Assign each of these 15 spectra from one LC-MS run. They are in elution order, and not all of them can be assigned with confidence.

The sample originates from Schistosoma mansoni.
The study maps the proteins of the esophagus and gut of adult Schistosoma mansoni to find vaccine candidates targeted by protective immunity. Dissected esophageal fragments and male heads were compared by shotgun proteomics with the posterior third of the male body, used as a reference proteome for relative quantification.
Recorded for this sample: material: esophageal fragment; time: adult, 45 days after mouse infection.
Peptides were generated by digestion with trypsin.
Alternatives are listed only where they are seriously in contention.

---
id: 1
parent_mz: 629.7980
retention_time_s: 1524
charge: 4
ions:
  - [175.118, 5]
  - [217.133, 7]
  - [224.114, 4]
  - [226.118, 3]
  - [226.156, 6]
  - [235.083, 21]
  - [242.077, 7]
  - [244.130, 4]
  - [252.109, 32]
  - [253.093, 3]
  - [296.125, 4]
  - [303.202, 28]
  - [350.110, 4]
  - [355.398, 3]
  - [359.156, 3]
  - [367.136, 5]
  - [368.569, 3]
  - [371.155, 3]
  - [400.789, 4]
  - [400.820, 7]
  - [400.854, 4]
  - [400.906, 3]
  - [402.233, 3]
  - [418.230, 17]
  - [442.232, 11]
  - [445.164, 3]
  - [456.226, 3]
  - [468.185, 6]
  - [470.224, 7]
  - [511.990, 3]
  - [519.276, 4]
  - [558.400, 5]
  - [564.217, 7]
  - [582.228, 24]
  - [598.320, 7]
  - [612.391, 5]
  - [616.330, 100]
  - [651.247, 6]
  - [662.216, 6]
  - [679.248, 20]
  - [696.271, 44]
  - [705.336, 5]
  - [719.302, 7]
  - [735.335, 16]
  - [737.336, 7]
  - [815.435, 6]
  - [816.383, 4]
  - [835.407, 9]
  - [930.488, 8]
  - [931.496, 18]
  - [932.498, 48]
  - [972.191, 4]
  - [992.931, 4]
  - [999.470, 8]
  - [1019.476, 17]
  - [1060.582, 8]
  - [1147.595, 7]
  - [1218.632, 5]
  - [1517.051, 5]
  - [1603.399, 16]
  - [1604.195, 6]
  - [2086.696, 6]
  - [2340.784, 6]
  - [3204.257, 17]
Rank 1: NHDTNNPFDDKASTNTKPTN(+0.98)GVK, high
What each peak is: 616.330 -> y6; 696.271 -> b6; 252.109 -> b2; 303.202 -> y3; 582.228 -> b5; 235.083 -> b2-NH3; 679.248 -> b6-NH3; 418.230 -> y4; 442.232 -> internal-KPTN(+0.98); 1147.595 -> y11; 598.320 -> y6-H2O; 564.217 -> b5-H2O; 470.224 -> internal-PTN(+0.98)GV; 468.185 -> b4; 226.156 -> internal-KP; 367.136 -> b3; 1218.632 -> y12; 350.110 -> b3-NH3; 244.130 -> internal-DK; 519.276 -> y5; 224.114 -> a2; 371.155 -> internal-PTN(+0.98)G; 359.156 -> internal-DDK; 445.164 -> internal-DTNN; 253.093 -> internal-HD

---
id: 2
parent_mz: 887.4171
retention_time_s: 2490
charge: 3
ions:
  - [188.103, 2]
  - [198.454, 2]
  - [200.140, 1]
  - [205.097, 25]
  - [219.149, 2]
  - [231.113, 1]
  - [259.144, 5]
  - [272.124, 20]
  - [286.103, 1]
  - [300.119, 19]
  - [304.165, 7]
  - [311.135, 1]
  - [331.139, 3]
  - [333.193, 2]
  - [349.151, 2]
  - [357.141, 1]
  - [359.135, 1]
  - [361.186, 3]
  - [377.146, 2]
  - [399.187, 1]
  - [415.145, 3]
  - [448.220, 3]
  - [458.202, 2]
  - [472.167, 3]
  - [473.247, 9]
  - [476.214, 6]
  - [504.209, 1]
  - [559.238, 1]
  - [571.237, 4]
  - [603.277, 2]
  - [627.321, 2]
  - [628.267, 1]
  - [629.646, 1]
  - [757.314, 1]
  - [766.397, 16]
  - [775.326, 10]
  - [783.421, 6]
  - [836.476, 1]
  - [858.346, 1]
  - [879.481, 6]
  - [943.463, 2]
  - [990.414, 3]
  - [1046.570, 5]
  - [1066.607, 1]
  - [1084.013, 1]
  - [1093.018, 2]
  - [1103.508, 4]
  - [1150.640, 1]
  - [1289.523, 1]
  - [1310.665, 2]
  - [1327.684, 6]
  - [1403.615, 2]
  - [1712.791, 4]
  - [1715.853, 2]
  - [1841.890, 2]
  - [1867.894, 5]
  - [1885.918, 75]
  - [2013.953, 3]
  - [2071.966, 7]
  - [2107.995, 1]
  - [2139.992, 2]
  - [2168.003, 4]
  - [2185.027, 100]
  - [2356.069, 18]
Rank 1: GFVGDP(+15.99)GEP(+15.99)GGTTEC(+57.02)TGILPGRP(+15.99)GQR, low
What each peak is: 2185.027 -> y21; 1885.918 -> y18; 205.097 -> b2; 272.124 -> internal-VGD; 300.119 -> internal-P(+15.99)GE; 766.397 -> y7-NH3; 775.326 -> b8; 473.247 -> y4; 304.165 -> b3; 2071.966 -> y20; 476.214 -> b5; 783.421 -> y7; 879.481 -> y8-NH3; 1327.684 -> y12; 1867.894 -> y18-H2O; 2168.003 -> y21-NH3; 448.220 -> a5; 415.145 -> internal-DP(+15.99)GE; 361.186 -> b4; 458.202 -> b5-H2O; 1093.018 -> y21²⁺; 333.193 -> a4; 943.463 -> y18²⁺; 1715.853 -> y16; 1310.665 -> y12-NH3; 357.141 -> internal-GEP(+15.99)G; 628.267 -> b7-H2O; 757.314 -> b8-H2O; 1066.607 -> y10; 1084.013 -> y21-H2O²⁺; 286.103 -> internal-GDP(+15.99); 559.238 -> internal-P(+15.99)GGTTE; 1150.640 -> y11-NH3

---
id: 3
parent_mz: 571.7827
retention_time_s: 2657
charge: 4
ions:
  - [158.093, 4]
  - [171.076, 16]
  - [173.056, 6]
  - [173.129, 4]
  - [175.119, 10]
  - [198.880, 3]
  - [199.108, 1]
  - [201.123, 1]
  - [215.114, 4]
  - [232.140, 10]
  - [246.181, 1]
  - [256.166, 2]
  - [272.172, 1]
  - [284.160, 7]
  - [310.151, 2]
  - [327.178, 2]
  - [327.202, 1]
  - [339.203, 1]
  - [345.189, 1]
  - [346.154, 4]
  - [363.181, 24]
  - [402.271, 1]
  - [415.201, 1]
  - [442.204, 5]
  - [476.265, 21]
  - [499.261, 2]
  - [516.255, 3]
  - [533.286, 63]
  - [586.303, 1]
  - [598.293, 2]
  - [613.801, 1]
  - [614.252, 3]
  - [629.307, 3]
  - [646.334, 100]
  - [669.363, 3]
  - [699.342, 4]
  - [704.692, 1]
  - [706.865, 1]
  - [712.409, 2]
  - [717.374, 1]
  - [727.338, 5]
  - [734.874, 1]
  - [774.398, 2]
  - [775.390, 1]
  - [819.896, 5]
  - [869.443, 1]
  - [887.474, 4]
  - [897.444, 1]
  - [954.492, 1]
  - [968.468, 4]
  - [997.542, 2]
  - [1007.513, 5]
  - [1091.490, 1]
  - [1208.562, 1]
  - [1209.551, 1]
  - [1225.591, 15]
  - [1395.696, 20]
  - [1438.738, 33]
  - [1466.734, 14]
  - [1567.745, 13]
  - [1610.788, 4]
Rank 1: GDP(+15.99)GRDGVEGIRGDIGAP(+15.99)GLMGR, medium
What each peak is: 646.334 -> y6; 533.286 -> y5; 363.181 -> y3; 476.265 -> y4; 171.076 -> internal-P(+15.99)G; 1225.591 -> b12; 1567.745 -> b16; 175.119 -> y1; 232.140 -> y2; 284.160 -> internal-P(+15.99)GL; 173.056 -> b2; 819.896 -> b17²⁺; 442.204 -> internal-DP(+15.99)GR; 887.474 -> y9; 158.093 -> y1-NH3; 346.154 -> y3-NH3; 215.114 -> y2-NH3; 516.255 -> y5-NH3; 614.252 -> b6; 629.307 -> y6-NH3; 327.178 -> internal-P(+15.99)GR; 774.398 -> y8; 598.293 -> internal-P(+15.99)GRDGV; 717.374 -> y7; 704.692 -> y21³⁺; 415.201 -> internal-P(+15.99)GLM; 1208.562 -> b12-NH3

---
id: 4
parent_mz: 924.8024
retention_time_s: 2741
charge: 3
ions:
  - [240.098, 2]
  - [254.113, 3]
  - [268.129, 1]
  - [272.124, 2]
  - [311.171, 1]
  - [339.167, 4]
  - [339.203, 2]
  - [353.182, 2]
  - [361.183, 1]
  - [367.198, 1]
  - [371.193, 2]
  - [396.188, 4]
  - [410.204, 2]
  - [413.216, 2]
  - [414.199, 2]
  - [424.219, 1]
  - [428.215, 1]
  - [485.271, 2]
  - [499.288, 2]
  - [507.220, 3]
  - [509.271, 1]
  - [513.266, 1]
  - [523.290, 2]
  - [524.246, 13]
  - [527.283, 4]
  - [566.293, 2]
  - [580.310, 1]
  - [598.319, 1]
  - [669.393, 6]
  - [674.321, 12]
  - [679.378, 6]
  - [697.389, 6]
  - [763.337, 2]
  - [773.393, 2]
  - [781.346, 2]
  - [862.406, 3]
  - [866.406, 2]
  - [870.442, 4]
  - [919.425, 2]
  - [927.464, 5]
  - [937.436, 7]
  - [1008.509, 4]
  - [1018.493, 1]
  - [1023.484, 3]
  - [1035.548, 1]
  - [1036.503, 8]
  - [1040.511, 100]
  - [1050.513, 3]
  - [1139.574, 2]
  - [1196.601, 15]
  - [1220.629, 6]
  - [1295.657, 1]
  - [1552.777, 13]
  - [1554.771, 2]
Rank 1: GLP(+15.99)GTVGVP(+15.99)GPAGQP(+15.99)GSVGVP(+15.99)GPVGQQGER, very low
What each peak is: 1040.511 -> y10; 1196.601 -> y12; 524.246 -> internal-P(+15.99)GPAGQ; 1552.777 -> y16; 674.321 -> y6; 679.378 -> b8-H2O; 669.393 -> a8; 1220.629 -> b14; 697.389 -> b8; 927.464 -> y9; 870.442 -> y8; 527.283 -> internal-P(+15.99)GTVGV; 339.167 -> internal-P(+15.99)GPA; 396.188 -> internal-P(+15.99)GPAG; 254.113 -> internal-P(+15.99)GT-H2O; 1023.484 -> y10-NH3; 413.216 -> internal-VGQQ; 1139.574 -> y11; 523.290 -> b6-H2O; 371.193 -> internal-P(+15.99)GTV; 773.393 -> y7; 272.124 -> internal-P(+15.99)GT; 414.199 -> internal-P(+15.99)GSVG; 428.215 -> internal-P(+15.99)GTVG; 1295.657 -> y13; 361.183 -> y3; 513.266 -> internal-P(+15.99)GSVGV; 580.310 -> b7-H2O; 1035.548 -> b12; 311.171 -> internal-GPVG; 424.219 -> b5-H2O; 268.129 -> internal-P(+15.99)GP; 598.319 -> b7; 367.198 -> internal-VP(+15.99)GP

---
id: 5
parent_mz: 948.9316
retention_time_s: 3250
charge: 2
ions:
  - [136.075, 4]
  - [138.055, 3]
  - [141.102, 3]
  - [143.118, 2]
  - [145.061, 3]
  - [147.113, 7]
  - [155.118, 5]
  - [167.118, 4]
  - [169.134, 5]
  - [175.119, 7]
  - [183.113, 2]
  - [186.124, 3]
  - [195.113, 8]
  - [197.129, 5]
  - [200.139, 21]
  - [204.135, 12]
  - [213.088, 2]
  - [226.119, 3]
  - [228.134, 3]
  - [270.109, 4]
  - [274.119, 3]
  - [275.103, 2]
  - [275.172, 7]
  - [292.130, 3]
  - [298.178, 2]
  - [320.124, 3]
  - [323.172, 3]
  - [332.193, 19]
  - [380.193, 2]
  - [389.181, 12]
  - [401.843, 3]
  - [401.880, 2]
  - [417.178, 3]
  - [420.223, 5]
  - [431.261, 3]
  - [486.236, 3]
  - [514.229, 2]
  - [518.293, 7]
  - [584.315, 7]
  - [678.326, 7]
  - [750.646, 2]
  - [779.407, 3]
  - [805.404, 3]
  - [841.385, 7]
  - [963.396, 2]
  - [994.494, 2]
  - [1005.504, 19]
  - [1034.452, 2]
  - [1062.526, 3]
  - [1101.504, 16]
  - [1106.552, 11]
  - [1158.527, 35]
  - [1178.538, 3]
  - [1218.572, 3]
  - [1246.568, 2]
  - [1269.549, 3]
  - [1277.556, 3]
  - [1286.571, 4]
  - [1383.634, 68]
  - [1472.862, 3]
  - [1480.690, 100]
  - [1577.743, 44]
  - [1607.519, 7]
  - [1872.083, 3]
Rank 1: N(+0.98)GFPPPQGPYYC(+57.02)SVGAGK, fairly high
What each peak is: 1480.690 -> y14; 1383.634 -> y13; 1577.743 -> y15; 1158.527 -> y11; 332.193 -> y4; 1101.504 -> y10; 204.135 -> y2; 389.181 -> a4; 195.113 -> internal-PP; 678.326 -> y7; 841.385 -> y8; 275.172 -> y3; 518.293 -> y6; 147.113 -> y1; 420.223 -> internal-PPPQ; 136.075 -> Y immonium; 167.118 -> internal-PP-CO; 292.130 -> a3; 1269.549 -> y12-NH3; 226.119 -> internal-PQ; 186.124 -> y2-H2O; 486.236 -> a5; 431.261 -> y5; 417.178 -> b4; 323.172 -> internal-PPQ; 320.124 -> b3; 145.061 -> a2; 228.134 -> internal-VGA; 380.193 -> internal-PPQG; 514.229 -> b5

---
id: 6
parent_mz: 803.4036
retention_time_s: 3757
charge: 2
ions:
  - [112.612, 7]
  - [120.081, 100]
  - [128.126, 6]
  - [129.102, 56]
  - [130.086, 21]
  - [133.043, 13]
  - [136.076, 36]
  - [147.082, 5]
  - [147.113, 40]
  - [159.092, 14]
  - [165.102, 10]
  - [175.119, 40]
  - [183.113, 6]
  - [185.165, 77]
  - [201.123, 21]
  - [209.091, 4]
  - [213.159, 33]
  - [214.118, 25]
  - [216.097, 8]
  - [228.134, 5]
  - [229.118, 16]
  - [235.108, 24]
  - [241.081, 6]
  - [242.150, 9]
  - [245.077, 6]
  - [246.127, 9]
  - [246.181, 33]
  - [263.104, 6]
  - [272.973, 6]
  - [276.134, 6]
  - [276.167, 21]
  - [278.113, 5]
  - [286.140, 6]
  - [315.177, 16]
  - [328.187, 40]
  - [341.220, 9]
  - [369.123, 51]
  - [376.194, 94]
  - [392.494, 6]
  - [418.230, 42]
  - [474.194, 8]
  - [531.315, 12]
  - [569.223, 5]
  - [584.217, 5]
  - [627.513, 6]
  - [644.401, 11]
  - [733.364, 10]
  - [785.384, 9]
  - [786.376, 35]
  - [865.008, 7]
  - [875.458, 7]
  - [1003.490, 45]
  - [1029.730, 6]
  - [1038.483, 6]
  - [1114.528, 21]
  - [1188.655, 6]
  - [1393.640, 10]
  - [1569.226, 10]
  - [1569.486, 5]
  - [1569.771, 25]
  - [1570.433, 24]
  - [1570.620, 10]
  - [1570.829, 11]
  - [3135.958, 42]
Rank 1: VLDFQEDDLIGDVK, high
What each peak is: 120.081 -> F immonium; 185.165 -> a2; 129.102 -> y1-H2O; 1003.490 -> y9; 418.230 -> y4; 147.113 -> y1; 328.187 -> b3; 213.159 -> b2; 246.181 -> y2; 130.086 -> y1-NH3; 1114.528 -> y10-NH3; 531.315 -> y5; 644.401 -> y6; 1393.640 -> y12; 286.140 -> internal-IGD

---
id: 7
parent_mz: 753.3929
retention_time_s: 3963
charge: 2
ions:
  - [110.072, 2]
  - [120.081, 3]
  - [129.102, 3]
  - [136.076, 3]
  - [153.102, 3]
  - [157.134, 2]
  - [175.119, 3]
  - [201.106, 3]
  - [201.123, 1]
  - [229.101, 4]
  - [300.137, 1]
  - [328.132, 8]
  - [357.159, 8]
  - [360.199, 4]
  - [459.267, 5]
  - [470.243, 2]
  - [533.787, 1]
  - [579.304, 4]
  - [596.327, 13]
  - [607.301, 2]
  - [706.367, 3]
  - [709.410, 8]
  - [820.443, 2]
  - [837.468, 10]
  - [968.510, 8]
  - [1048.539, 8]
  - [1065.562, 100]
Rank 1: C(+39.99)LAIPMQLHVANR, medium
What each peak is: 1065.562 -> y9; 596.327 -> y5; 837.468 -> y7; 709.410 -> y6; 357.159 -> internal-PMQ; 328.132 -> b3; 1048.539 -> y9-NH3; 968.510 -> y8; 459.267 -> y4; 229.101 -> a2; 360.199 -> y3; 579.304 -> y5-NH3; 175.119 -> y1; 706.367 -> internal-PMQLHV; 607.301 -> internal-PMQLH; 110.072 -> H immonium; 820.443 -> y7-NH3; 470.243 -> internal-IPMQ; 300.137 -> a3

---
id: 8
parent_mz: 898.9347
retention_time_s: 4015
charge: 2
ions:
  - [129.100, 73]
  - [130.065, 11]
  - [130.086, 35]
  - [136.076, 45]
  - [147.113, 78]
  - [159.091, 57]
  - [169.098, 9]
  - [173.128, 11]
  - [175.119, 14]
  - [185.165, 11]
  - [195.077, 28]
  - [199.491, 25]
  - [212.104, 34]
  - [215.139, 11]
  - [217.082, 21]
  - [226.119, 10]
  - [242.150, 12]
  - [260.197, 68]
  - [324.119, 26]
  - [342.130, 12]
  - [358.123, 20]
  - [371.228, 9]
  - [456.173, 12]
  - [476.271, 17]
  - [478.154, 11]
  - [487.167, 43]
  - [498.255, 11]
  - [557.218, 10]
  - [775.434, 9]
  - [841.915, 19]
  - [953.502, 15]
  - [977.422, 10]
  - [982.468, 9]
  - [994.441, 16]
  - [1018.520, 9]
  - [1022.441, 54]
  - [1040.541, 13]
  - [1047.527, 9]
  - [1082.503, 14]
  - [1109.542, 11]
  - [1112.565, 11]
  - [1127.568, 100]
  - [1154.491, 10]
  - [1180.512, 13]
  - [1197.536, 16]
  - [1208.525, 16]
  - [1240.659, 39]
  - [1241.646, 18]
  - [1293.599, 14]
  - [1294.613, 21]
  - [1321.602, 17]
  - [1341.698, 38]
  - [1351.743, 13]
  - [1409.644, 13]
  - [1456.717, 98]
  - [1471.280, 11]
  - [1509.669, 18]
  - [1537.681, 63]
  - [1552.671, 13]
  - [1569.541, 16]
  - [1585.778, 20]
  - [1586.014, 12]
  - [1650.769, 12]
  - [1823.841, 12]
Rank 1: no confident match

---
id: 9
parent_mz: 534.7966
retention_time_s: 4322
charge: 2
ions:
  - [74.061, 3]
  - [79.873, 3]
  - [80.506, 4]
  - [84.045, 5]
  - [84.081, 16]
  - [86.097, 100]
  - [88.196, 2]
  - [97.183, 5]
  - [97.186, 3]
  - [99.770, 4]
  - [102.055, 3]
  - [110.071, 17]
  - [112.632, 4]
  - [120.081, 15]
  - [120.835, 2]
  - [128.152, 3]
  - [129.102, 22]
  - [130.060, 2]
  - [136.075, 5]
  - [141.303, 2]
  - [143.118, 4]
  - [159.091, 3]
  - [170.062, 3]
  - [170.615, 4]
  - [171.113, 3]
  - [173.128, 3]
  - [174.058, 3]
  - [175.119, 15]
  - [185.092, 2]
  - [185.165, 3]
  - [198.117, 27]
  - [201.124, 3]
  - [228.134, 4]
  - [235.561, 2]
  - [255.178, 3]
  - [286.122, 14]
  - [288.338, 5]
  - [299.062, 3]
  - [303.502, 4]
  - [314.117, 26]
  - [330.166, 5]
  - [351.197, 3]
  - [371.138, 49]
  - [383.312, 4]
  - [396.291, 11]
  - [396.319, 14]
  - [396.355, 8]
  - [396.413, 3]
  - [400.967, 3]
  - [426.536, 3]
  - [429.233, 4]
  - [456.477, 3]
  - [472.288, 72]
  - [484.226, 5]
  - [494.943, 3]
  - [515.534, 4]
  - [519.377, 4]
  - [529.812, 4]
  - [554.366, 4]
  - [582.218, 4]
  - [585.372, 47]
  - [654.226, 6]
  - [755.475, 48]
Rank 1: C(+39.99)AVGLLPSIR, very low
What each peak is: 86.097 -> L/I immonium; 472.288 -> y4; 371.138 -> b4; 755.475 -> y7; 585.372 -> y5; 314.117 -> b3; 175.119 -> y1; 286.122 -> a3; 484.226 -> b5; 228.134 -> internal-AVG; 143.118 -> internal-AV-CO; 173.128 -> internal-SI-CO; 171.113 -> internal-AV; 201.124 -> internal-SI; 185.092 -> internal-PS

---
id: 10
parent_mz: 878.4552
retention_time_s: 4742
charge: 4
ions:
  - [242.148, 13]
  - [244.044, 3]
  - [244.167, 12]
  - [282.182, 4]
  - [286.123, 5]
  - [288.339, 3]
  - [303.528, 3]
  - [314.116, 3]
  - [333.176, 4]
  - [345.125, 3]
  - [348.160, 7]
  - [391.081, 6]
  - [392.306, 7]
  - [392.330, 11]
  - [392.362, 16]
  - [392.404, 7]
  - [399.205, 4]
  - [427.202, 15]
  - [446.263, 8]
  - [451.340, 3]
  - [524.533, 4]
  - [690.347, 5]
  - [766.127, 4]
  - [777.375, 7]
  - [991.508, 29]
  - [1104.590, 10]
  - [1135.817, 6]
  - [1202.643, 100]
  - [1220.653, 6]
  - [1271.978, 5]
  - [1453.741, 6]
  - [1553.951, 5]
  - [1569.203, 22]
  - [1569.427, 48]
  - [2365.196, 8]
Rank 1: M(+15.99)SIYESRPFVIINPLAIDSNELLTSPDSFPK at M+1, low
What each peak is: 991.508 -> y9; 244.167 -> y2; 1104.590 -> y10; 348.160 -> b3; 777.375 -> y7; 690.347 -> y6

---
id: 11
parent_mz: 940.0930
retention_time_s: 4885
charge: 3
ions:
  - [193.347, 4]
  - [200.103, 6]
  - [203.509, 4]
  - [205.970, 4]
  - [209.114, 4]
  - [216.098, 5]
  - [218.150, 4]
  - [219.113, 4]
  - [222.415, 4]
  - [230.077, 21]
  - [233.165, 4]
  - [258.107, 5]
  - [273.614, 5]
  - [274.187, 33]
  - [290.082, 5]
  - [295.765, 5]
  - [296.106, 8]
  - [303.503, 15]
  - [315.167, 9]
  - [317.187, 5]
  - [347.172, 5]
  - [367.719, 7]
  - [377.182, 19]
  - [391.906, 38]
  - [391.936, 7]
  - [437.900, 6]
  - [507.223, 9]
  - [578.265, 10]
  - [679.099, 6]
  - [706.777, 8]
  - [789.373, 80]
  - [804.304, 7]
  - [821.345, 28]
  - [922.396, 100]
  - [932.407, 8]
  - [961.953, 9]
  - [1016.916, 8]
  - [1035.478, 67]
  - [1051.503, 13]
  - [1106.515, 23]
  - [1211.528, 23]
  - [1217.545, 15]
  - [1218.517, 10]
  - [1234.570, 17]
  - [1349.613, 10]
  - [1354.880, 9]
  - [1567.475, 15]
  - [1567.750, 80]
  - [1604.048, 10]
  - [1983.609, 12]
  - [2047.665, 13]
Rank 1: DGGLESMELQGTM(+15.99)FAQAITNEAC(+57.02)EAK at M+1, fairly high
What each peak is: 922.396 -> y8; 1035.478 -> y9; 821.345 -> y7; 1106.515 -> y10; 230.077 -> b3; 1234.570 -> y11; 1217.545 -> y11-NH3; 578.265 -> y5; 507.223 -> y4; 932.407 -> b9; 347.172 -> internal-FAQ; 218.150 -> y2

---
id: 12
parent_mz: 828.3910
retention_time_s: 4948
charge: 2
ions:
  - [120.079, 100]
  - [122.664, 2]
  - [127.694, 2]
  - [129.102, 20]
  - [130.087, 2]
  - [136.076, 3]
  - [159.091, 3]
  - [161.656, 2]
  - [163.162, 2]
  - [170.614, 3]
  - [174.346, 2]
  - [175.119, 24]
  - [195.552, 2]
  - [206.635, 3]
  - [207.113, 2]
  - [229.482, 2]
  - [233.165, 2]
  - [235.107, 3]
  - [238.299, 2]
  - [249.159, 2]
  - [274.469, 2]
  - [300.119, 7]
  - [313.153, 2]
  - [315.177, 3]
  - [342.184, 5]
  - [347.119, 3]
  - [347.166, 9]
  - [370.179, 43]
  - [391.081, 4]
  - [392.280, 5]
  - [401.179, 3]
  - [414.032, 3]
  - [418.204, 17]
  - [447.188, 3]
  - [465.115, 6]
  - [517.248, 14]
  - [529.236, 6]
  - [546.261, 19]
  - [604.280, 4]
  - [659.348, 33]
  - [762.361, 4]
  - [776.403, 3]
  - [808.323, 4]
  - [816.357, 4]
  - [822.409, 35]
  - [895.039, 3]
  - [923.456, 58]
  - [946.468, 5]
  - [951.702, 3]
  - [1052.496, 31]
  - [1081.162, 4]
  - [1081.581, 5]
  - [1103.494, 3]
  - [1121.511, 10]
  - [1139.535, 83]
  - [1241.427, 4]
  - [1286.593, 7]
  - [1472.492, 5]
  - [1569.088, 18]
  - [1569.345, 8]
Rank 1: C(+39.99)LLFSETYIQAGDR, medium
What each peak is: 120.079 -> F immonium; 1139.535 -> y10; 923.456 -> y8; 370.179 -> b3; 822.409 -> y7; 659.348 -> y6; 1052.496 -> y9; 175.119 -> y1; 546.261 -> y5; 418.204 -> y4; 517.248 -> b4; 1121.511 -> y10-H2O; 347.166 -> y3; 1286.593 -> y11; 529.236 -> y5-NH3; 342.184 -> a3; 604.280 -> b5; 816.357 -> b7-H2O; 235.107 -> internal-FS; 136.076 -> Y immonium; 401.179 -> y4-NH3; 207.113 -> internal-FS-CO

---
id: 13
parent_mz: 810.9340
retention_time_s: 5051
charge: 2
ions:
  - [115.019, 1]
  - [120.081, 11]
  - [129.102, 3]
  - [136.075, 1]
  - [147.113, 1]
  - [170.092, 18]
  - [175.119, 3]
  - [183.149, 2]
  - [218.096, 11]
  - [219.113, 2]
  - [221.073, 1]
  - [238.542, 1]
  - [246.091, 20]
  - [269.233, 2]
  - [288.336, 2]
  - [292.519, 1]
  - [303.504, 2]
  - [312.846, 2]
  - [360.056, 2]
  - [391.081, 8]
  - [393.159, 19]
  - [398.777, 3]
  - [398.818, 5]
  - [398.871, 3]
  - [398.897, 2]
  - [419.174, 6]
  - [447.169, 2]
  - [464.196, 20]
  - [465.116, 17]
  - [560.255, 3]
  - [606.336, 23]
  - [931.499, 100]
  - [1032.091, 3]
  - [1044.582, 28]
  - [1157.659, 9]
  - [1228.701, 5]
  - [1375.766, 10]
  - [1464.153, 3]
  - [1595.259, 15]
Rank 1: (+57.02)-GMFALLPLDNFGLR, medium
What each peak is: 931.499 -> y8; 1044.582 -> y9; 606.336 -> y5; 246.091 -> b2; 464.196 -> b4; 393.159 -> b3; 218.096 -> a2; 120.081 -> F immonium; 1375.766 -> y12; 1157.659 -> y10; 1228.701 -> y11; 175.119 -> y1; 219.113 -> internal-FA

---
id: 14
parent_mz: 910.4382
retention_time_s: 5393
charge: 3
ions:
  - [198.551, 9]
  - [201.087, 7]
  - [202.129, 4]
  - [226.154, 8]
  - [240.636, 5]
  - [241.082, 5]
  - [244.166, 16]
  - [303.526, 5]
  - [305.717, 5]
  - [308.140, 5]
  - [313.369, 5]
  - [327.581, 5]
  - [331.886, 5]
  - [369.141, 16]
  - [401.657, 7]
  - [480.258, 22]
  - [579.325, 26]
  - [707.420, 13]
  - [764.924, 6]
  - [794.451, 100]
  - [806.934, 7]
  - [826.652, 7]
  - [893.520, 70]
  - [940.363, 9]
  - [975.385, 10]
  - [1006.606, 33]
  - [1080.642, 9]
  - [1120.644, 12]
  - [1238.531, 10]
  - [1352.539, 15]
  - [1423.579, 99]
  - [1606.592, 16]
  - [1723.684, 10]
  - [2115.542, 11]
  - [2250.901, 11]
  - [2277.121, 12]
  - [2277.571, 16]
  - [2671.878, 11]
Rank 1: C(+39.99)VGLC(+57.02)MDRYVDAWNLVSKVFASR, very low
What each peak is: 794.451 -> y7; 1423.579 -> b12; 893.520 -> y8; 1006.606 -> y9; 579.325 -> y5; 480.258 -> y4; 1352.539 -> b11; 707.420 -> y6; 1120.644 -> y10; 975.385 -> b8

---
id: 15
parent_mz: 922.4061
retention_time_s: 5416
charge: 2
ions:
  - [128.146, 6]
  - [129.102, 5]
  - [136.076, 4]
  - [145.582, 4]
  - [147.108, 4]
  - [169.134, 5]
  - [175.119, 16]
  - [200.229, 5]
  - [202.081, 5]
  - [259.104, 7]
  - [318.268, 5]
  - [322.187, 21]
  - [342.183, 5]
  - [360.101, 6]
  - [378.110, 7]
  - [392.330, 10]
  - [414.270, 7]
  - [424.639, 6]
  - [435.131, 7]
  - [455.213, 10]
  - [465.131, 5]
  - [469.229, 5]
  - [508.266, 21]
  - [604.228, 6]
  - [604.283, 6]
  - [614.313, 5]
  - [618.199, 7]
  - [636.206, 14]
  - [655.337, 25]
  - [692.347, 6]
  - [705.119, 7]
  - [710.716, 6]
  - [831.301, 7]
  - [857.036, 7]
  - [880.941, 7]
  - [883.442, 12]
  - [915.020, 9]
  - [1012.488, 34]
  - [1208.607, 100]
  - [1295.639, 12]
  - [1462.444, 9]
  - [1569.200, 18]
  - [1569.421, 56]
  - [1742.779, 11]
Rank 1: C(+39.99)SFGNSPVEEVFWFR, medium
What each peak is: 1208.607 -> y9; 1012.488 -> y7; 655.337 -> y4; 322.187 -> y2; 508.266 -> y3; 175.119 -> y1; 636.206 -> b6; 1295.639 -> y10; 883.442 -> y6; 455.213 -> internal-PVEE; 259.104 -> internal-GNS; 435.131 -> b4; 618.199 -> b6-H2O; 378.110 -> b3; 360.101 -> b3-H2O; 202.081 -> internal-NS